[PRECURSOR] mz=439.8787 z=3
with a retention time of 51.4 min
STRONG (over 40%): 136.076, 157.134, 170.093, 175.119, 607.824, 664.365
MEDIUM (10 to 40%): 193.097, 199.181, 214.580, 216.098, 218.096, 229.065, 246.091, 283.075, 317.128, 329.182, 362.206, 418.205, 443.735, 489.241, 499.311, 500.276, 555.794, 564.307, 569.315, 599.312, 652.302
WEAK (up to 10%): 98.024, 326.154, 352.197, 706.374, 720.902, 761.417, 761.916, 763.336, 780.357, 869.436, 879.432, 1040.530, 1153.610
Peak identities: 136.076: imm. Y | 175.119: y1+ | 193.097: a2+ | 418.205: y3+ | 489.241: y4+ | 652.302: y5+ | 763.336: y6-NH3+ | 780.357: y6+ | 879.432: y7+
Peptide: GYAFVQYANER, secure, 99%
Elemental formula: C60H84N16O18; Monoisotopic mass: 1316.6149 Da; Share of listed intensity explained: 23%; Bonds covered: 6 of 10; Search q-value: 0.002; Source protein: RNA-binding protein Raly (Raly, Q64012); Taxon: Mus musculus

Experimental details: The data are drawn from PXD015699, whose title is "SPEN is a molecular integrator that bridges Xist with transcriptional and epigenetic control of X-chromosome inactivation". This sample is of Mus musculus origin. The sample: material: nuclear extract; extract: GFP-trap immunoprecipitate. Proteins were subjected to digestion with trypsin. Setup: Q Exactive HF-X, HCD.